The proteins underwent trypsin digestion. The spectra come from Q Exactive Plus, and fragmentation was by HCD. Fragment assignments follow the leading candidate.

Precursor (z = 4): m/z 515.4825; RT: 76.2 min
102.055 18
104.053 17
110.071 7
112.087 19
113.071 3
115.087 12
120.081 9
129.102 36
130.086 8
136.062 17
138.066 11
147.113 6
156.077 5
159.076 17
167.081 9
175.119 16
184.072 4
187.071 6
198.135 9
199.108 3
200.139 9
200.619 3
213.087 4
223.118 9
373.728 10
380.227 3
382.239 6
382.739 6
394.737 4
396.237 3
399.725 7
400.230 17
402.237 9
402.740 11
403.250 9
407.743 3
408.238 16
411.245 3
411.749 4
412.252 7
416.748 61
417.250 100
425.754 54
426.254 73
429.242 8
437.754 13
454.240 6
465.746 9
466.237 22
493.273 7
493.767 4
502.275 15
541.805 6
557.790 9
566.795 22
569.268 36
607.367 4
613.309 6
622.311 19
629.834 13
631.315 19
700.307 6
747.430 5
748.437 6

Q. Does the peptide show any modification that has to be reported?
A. Yep: phosphorylation on S15.

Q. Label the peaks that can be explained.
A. Imm-E (102.055); Imm-M (104.053); Imm-R-17 (112.087); Imm-F (120.081); y1 (175.119); y6-98^2+ (373.728); y7-98^2+ (437.754); b4 (454.240); y8-98^2+ (502.275); y9-98^2+ (566.795); b5 (569.268); y10-98^2+ (631.315); b6 (700.307)

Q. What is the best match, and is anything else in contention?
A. RPAEDMEEEQAFKRS[+79.9663]R
How sure: 0.99

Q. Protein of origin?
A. Heterogeneous nuclear ribonucleoprotein K (HNRNPK, P61978), residues 22 to 37.